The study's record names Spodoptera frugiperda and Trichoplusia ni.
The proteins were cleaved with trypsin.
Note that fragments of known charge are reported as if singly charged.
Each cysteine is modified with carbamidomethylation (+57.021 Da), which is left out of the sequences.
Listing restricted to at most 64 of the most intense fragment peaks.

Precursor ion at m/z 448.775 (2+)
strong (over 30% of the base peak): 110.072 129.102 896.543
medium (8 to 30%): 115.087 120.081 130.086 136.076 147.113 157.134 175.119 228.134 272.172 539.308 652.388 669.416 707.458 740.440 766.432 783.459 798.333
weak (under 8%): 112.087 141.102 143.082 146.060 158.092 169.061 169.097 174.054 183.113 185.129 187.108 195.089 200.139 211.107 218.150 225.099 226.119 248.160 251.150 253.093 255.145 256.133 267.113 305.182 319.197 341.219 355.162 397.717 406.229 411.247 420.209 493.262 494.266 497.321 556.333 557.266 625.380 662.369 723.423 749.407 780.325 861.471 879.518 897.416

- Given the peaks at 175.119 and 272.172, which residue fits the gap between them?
  Gap: 97.053 | Match: proline (P) | Residue mass: 97.053

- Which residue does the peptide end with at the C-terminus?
  Arginine, written R.

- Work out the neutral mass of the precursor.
  895.535 Da, calculated as (m/z − 1.00728) × 2.

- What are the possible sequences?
  INIQRPR
Estimated confidence: almost certain, 98%
Lower-ranked matches: none

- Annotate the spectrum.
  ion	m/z
y1	175.119
y2	272.172
y4	556.333
y5	669.416
y6	783.459
b2	228.134
b3	341.219
b5	625.380
y1-NH3	158.092
y2-NH3	255.145
y3-NH3	411.247
y4-NH3	539.308
y5-NH3	652.388
y6-NH3	766.432
b2-NH3	211.107
a2	200.139
prec	896.543
immonium R-NH3	112.087

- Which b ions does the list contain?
  b2, b3 and b5.